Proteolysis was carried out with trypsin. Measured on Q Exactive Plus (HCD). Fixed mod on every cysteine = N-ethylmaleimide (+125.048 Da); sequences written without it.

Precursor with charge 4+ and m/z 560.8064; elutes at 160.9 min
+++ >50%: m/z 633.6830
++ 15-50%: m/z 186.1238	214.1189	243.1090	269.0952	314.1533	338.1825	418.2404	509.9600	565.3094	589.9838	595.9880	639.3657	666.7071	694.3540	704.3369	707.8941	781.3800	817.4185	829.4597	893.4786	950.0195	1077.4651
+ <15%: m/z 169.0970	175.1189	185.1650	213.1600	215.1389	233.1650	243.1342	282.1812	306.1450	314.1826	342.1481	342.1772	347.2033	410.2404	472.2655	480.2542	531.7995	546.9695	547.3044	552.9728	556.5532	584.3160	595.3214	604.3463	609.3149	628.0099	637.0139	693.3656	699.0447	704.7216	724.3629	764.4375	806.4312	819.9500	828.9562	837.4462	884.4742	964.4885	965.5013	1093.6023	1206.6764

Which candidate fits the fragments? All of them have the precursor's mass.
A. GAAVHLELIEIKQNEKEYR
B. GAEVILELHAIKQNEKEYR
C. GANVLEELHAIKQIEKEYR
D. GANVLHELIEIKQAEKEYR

Final answer: C, GANVLEELHAIKQIEKEYR. The counts of b and y ions that match are 5 for A, 5 for B, 24 for C and 12 for D.

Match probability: 99%
Fragment matches: 175.1189: y1, 338.1825: y2, 595.3214: y4, 724.3629: y5, 837.4462: y6, 965.5013: y7, 1093.6023: y8, 547.3044: y8++, 1206.6764: y9, 639.3657: y10++, 707.8941: y11++, 472.2655: y11+++, 764.4375: y12++, 509.9600: y12+++, 828.9562: y13++, 552.9728: y13+++, 893.4786: y14++, 595.9880: y14+++, 950.0195: y15++, 633.6830: y15+++, 666.7071: y16+++, 704.7216: y17+++, 243.1090: b3, 342.1772: b4, 819.9500: y13-H2O++, 884.4742: y14-H2O++, 565.3094: b11-H2O++, 314.1826: a4, 556.5532: precursor-NH3++++, 185.1650: internal VL-CO, 186.1238: internal NV-CO, 213.1600: internal VL, 214.1189: internal NV, 215.1389: internal LE-CO, 243.1342: internal LE, 829.4597: y13++ 13C
Probably co-isolated: CLSEFATAR [z=2] - 342.1481: b2, 347.2033: y3, 418.2404: y4, 694.3540: y6, 781.3800: y7